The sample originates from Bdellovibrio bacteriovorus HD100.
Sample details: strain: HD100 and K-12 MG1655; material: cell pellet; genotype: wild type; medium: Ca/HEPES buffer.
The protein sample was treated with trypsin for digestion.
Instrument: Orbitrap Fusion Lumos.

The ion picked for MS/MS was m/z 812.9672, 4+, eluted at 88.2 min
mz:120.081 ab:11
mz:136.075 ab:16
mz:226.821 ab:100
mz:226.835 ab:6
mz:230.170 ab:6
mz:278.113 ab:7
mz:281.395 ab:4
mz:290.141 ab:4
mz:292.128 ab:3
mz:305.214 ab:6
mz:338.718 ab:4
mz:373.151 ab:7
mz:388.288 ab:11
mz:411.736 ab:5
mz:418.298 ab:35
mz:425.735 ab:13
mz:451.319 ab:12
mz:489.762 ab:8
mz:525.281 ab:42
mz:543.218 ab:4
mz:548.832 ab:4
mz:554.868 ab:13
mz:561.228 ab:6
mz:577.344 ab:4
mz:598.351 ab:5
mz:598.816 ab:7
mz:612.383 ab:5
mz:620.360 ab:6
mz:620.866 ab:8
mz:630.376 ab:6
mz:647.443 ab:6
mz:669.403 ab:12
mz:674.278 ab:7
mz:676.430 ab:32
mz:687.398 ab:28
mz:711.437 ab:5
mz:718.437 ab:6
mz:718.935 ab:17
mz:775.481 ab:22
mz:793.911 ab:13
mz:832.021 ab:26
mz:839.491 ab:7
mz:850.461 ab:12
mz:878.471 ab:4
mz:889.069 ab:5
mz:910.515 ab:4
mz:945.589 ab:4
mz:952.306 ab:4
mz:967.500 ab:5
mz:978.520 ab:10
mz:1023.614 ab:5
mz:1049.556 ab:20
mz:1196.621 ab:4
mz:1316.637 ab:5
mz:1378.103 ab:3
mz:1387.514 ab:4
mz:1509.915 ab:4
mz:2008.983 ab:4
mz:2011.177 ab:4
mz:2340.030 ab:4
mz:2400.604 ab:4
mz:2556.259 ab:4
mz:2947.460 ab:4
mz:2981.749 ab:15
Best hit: [TMTpro]-IPDGYQAFYNIILVNDK[TMTpro]PQK[TMTpro]
Conf.: 99%
Chemical formula: C133[13C]21H241N29[15N]6O40
Precursor mass error: -0.9 ppm
Intensity explained: 46%
Bonds covered: 16 of 19
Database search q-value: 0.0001
Observed mass: 3247.840 Da
Residues the ladder does not order: P2-D3, N10-I11, P18-Q19
Identified fragments: 120.081 is imm(F) | 136.075 is imm(Y) | 278.113 is internal YN | 292.128 is internal YQ | 305.214 is whole tag | 338.718 is y3^2 | 418.298 is b1 | 451.319 is y1 | 554.868 is y4^2 | 561.228 is internal PDGYQ | 612.383 is y5^2 | 630.376 is b3 | 669.403 is y6^2 | 676.430 is y3 | 687.398 is b4 | 718.935 is y7^2 | 775.481 is y8^2 | 832.021 is y9^2 | 850.461 is b5 | 945.589 is y11^2 | 978.520 is b6 | 1049.556 is b7 | 1196.621 is b8